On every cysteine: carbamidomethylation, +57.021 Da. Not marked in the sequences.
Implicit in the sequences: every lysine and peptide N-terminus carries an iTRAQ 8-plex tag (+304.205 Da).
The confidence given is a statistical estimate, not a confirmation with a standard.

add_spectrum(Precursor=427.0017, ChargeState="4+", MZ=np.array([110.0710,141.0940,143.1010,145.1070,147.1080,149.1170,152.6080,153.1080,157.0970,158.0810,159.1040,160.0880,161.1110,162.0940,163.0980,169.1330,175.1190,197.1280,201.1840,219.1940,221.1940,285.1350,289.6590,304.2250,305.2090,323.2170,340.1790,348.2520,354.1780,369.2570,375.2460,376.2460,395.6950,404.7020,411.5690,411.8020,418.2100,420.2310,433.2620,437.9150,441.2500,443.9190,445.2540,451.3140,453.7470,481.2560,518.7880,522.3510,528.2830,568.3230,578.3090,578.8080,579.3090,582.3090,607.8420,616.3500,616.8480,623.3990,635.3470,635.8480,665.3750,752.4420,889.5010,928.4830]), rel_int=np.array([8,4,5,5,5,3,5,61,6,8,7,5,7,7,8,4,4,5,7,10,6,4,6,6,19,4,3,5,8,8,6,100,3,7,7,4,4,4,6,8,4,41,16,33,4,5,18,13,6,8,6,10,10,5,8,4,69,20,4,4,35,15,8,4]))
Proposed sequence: APPVFHETAK, 99%
Modifications: only the fixed ones; Elemental formula: C65[13C]14H125N19[15N]2O20; Matched intensity: 61%; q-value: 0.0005; Measured neutral mass: 1703.978 Da
Marked peaks:
| m/z | ion |
|---|---|
| 110.0710 | immonium H |
| 169.1330 | int(PV-CO) |
| 197.1280 | int(PV) |
| 285.1350 | int(FH) |
| 305.2090 | tag ion |
| 348.2520 | a1 |
| 376.2460 | b1 |
| 411.5690 | y8+++ |
| 441.2500 | int(PPVF) |
| 443.9190 | y9+++ |
| 445.2540 | y5++ |
| 451.3140 | y1 |
| 481.2560 | int(PVFH) |
| 518.7880 | y6++ |
| 522.3510 | y2 |
| 568.3230 | y7++ |
| 578.3090 | int(PPVFH) |
| 607.8420 | y8-H2O++ |
| 616.8480 | y8++ |
| 623.3990 | y3 |
| 665.3750 | y9++ |
| 752.4420 | y4 |
| 889.5010 | y5 |

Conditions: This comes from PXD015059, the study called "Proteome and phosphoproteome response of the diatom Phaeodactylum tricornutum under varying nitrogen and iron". Organism(s): Phaeodactylum tricornutum. Enzymatic digestion was performed using trypsin. Spectra from LTQ Orbitrap Velos.